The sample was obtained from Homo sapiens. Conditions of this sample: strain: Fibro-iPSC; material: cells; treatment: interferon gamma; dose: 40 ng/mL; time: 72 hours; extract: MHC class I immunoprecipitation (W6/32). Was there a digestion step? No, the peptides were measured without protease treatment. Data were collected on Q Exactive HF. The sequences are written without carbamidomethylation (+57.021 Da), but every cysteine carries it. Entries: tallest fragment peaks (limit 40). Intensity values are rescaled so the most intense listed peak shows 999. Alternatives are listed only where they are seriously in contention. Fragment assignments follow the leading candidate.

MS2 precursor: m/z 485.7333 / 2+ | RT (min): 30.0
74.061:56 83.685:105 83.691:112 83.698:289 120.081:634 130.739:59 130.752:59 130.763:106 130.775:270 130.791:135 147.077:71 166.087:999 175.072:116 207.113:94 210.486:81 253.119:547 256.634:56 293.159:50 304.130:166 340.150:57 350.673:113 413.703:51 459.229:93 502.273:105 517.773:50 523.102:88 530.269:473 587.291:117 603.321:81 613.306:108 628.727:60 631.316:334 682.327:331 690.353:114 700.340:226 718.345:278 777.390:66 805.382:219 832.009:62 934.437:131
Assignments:
166.087: y1
120.081: Imm-F
253.119: y2
530.269: b5
631.316: b6
718.345: b7
700.340: b7-18
805.382: b8
175.072: internal SS
690.353: a7
350.673: b7-18(2+)
613.306: b6-18
502.273: a5
459.229: b4
603.321: a6
147.077: internal SS-28
777.390: a8
340.150: y3
256.634: b5-18(2+)
74.061: Imm-T
Possible identities:
#1 RQSSATSSF - 99%
Mods: none; Formula: C39H63N13O16; Monoisotopic mass: 969.4516 Da; Mass error: +0.5 ppm; Intensity explained: 66%; Bonds covered: 5 of 8